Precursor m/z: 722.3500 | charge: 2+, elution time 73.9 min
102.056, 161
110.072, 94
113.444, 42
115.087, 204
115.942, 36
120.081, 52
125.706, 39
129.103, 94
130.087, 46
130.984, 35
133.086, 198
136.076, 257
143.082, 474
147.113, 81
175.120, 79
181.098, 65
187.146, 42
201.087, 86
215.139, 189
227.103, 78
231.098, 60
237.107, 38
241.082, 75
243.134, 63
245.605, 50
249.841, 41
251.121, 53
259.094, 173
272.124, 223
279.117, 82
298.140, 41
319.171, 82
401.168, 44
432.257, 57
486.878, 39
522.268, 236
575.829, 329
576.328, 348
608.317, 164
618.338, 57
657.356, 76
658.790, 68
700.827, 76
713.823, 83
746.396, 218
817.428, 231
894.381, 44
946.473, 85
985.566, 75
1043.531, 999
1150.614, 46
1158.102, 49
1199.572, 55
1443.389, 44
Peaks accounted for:
175.12  y1
319.17  y3
432.26  y4
618.34  y5
746.40  y7
817.43  y8
946.47  y9
1043.53  y10
522.27  y10^2+
143.08  b2
272.12  b3
401.17  b4
115.09  a2
201.09  internal-AE
227.10  internal-EP
231.10  internal-EE-CO
241.08  internal-EE-H2O
259.09  internal-EE
298.14  internal-PEA
102.06  imm(E)
What it could be:
1. AAEEPEAGAWLGSR, 99%
Calculated mass: 1442.6790 Da
Precursor error: +4.5 ppm
Share of listed intensity explained: 54%
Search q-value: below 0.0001
Species: Mus musculus
Measured neutral mass: 1442.685 Da
Order taken from the database: G8-A9, G12-S13

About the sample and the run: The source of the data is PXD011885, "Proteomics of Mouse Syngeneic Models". The sample originates from Mus musculus. Experimental condition: strain: A20; tumor type: B cell lymphoma; extract: membrane-enriched fraction. Proteins were proteolysed with trypsin. These are HCD spectra acquired on Q Exactive.